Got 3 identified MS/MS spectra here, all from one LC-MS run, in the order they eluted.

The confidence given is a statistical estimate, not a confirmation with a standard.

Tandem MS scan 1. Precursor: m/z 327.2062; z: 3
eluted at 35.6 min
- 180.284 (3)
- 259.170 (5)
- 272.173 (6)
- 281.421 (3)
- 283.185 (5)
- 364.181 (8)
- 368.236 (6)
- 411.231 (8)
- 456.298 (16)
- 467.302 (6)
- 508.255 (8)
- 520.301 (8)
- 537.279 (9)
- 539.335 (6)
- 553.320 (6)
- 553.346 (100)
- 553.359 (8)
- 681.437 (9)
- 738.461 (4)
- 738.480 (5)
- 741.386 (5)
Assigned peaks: y2 +PR at 272.173, y4 +AI at 456.298, y5 +P at 553.346, y6 +K at 681.437, y7 +G at 738.461, y3-NH3 at 368.236
Sequence: LGAGKPAIPR [probable, 90%]
Formula: C44H78N14O11
Theoretical neutral mass: 978.5974 Da
Mass error: -0.7 ppm

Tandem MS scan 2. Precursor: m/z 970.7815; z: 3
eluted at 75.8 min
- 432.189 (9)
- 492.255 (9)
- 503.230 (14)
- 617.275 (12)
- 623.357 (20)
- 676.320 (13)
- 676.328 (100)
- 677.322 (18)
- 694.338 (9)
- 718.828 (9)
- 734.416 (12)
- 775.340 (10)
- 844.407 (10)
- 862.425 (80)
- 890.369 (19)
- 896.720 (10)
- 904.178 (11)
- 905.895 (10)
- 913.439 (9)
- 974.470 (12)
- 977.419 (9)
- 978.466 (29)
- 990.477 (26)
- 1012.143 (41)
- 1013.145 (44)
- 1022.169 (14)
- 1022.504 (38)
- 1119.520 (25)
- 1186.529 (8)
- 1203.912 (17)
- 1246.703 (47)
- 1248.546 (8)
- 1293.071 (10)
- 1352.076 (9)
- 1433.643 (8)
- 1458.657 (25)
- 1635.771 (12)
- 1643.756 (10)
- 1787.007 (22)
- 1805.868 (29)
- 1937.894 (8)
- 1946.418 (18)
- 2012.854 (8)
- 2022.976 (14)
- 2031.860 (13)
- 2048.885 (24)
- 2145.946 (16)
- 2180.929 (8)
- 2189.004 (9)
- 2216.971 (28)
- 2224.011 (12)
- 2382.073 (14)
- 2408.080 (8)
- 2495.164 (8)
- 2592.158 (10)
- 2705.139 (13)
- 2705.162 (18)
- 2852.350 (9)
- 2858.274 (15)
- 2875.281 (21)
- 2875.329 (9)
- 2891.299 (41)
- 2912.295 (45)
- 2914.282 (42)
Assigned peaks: y5 at 694.338, y7 +PA at 862.425, y8 +Q at 990.477, y9 +E at 1119.520, y10 +E at 1248.546, y15++ at 905.895, y21 at 2408.080, b4 at 432.189, b5 +A at 503.230, b6 +N at 617.275, b8 +AS at 775.340, b9 +D at 890.369, b19 at 2048.885, b20 +P at 2145.946, b21 +A at 2216.971, y5-H2O at 676.320, y7-H2O at 844.407, b15-H2O at 1458.657, b19-NH3 at 2031.860
Sequence: SMVNANASDPLSSTTWEEQPAWSVM(+15.99)R [probable, 85%]
Formula: C123H188N34O44S2
Theoretical neutral mass: 2909.2960 Da
Mass error: +9.2 ppm
Source protein: Tail fiber protein (A0AB39AI84)

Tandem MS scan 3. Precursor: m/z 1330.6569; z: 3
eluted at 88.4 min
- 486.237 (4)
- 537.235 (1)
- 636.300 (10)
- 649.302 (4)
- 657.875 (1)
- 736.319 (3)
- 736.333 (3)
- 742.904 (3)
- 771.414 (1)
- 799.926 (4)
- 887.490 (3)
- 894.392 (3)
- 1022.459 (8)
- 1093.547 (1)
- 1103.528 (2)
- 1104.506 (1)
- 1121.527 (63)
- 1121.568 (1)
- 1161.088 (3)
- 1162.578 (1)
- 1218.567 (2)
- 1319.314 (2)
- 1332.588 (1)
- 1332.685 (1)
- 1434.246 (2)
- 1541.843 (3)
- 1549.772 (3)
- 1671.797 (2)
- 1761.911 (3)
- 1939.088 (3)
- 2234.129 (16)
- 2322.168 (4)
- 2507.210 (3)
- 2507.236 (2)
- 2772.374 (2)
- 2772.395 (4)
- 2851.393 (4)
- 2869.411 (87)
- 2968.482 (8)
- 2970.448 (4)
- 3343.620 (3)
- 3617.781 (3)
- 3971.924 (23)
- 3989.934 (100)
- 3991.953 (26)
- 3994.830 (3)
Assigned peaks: y7 at 887.490, y13++ at 742.904, y14 +G at 1541.843, y14++ at 771.414, y15++ +G at 799.926, y16 +Y at 1761.911, y21 at 2234.129, y22++ +S at 1161.088, y24 +DA at 2507.210, y27 +PPA at 2772.374, y28 +P at 2869.411, y29 +V at 2968.482, y35 at 3617.781, b4 at 486.237, b5 +Y at 649.302, b6 +S at 736.333, b8 +GT at 894.392, b9 +Q at 1022.459, b10 +V at 1121.527, b11 +P at 1218.567, y28-H2O at 2851.393, b10-H2O at 1103.528, b10-NH3 at 1104.506, parent at 3989.934
Sequence: (-17.03)-QNFIYSGTQVPPPADASPGGNFYGGGNAEILNLDEIRK [probable, 90%]
Formula: C178H265N47O58
Theoretical neutral mass: 3988.9232 Da
Mass error: +6.4 ppm
Source protein: Uncharacterized protein (A0A6M4B741)

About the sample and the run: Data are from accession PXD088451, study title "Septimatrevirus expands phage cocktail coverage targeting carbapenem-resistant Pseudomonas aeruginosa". Enzyme used for proteolysis: trypsin. Instrument = timsTOF HT.